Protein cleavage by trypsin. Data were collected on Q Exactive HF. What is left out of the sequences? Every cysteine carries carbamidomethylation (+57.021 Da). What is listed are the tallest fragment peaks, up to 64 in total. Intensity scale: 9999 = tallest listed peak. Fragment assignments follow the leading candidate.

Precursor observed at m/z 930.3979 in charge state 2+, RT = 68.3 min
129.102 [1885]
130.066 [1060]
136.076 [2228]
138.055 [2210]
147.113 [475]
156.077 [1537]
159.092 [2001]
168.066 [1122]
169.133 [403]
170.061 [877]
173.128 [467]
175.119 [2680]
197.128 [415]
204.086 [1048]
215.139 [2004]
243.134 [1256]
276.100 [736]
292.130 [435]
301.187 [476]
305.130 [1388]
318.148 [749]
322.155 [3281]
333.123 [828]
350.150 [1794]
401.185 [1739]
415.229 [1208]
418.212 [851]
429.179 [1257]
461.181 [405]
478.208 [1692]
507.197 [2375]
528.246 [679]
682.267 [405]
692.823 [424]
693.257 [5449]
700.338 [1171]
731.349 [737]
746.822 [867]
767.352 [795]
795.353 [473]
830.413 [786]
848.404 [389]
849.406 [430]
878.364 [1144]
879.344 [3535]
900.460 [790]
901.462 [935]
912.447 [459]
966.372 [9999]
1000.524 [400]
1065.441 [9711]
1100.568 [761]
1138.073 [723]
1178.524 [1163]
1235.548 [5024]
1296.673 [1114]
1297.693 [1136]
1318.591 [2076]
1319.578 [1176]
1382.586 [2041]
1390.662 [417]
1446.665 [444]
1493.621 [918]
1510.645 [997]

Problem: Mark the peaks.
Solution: 175.119 -> y1, 507.197 -> y4, 693.257 -> y6, 879.344 -> y7, 966.372 -> y8, 1065.441 -> y9, 1178.524 -> y10, 1235.548 -> y11, 1382.586 -> y12, 1510.645 -> y13, 350.150 -> b2, 478.208 -> b3, 682.267 -> b5, 795.353 -> b6, 1318.591 -> y12-CH4SO, 1493.621 -> y13-NH3, 746.822 -> y13-H2O^2+, 461.181 -> b3-NH3, 731.349 -> b6-CH4SO, 322.155 -> a2, 767.352 -> a6, 276.100 -> QM(+15.99) internal, 292.130 -> YQ internal, 318.148 -> M(+15.99)GI internal, 333.123 -> QM(+15.99)G internal, 136.076 -> imm. Y, 159.092 -> imm. W

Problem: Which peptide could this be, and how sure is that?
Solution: {"WYQM(+15.99)GIVSWGEGCDR": "99%"}

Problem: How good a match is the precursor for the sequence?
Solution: The calculated m/z is 930.3956, so the error is +2.4 ppm.

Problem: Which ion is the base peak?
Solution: The ion at m/z 966.372 is y8, corresponding to the last 8 residues (SWGEGCDR), charge 1+.